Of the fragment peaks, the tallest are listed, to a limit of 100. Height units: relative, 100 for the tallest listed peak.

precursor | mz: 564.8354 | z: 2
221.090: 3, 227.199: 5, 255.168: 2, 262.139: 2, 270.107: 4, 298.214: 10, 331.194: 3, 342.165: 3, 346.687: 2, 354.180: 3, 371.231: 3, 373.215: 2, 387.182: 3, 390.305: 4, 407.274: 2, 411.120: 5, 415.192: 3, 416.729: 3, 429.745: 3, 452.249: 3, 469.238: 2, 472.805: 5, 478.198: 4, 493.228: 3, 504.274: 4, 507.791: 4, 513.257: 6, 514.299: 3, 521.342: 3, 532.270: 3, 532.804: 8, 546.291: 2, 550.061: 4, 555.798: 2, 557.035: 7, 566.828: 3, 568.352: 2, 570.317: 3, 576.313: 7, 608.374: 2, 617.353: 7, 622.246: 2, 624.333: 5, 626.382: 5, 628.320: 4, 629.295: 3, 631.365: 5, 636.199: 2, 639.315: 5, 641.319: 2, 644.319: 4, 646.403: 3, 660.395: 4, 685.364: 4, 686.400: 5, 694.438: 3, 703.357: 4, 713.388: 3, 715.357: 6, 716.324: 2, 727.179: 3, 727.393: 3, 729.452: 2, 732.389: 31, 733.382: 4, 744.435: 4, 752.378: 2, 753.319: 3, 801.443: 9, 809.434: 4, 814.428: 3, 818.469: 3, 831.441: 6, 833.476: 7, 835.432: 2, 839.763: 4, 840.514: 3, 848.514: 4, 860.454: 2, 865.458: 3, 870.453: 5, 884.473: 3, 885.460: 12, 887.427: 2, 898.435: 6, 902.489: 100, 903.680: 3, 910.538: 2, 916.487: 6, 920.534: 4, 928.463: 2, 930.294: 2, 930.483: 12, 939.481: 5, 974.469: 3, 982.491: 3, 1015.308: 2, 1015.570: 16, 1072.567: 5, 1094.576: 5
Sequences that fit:
1. IIGIDLNKDK, probability 65%
2. IIAVDINKDK, probability 20%
More than one sequence is compatible with the scan.
Fragment annotation under the best match: 902.489 = y8+, 732.389 = y6+, 1015.570 = y9+, 885.460 = y8-NH3+, 617.353 = y5+, 715.357 = y6-NH3+, 504.274 = y4+, 884.473 = y8-H2O+, 262.139 = y2+

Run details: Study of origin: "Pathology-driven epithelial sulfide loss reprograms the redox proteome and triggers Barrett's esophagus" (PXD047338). The specimen is from Homo sapiens. Recorded for this sample: material: esophageal biopsy. The sample was digested using trypsin. Acquired on timsTOF Pro 2.